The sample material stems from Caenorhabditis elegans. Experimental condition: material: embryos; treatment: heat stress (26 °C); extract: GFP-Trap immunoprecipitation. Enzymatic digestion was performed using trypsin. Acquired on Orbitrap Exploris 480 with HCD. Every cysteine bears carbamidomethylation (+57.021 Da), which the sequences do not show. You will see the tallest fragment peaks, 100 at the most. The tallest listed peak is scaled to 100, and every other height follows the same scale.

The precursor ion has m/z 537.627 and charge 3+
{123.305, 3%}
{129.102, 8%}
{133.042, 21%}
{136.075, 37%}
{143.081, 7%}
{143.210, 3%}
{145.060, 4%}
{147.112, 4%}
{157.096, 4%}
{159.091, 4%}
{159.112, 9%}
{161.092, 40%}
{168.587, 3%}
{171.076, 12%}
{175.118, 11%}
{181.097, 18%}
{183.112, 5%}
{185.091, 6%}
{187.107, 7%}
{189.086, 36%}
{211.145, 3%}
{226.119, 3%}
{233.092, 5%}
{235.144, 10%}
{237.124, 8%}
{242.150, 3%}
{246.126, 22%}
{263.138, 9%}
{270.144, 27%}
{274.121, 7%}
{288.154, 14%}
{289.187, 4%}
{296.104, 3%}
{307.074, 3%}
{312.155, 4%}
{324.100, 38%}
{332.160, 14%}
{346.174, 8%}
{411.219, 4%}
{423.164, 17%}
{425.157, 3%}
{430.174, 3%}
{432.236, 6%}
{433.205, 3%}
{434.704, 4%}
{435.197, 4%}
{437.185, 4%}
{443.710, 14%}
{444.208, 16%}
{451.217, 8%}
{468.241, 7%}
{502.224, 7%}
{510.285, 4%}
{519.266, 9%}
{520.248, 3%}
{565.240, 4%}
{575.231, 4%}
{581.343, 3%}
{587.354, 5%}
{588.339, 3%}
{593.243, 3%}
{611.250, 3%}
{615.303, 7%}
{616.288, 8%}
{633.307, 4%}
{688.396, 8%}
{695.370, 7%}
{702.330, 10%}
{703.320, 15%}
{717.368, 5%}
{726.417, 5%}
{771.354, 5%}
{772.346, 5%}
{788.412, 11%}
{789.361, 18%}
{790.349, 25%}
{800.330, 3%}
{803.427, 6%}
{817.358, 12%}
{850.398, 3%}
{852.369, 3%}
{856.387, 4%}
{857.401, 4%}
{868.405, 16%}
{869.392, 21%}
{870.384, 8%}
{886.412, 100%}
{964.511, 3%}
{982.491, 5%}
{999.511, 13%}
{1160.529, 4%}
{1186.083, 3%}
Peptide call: VPDVVANIDTAQVAAK
Confidence: strong
Other contenders: none in contention
Share of listed intensity explained: 5%
Measured neutral mass: 1609.859 Da
Order not shown by the fragments: V1-D3, V5-N7, A11-V13
Peak labels:
147.112: y1
289.187: y3
587.354: y6
688.396: y7
803.427: y8
312.155: b3
411.219: b4
695.370: b7
129.102: y1-H2O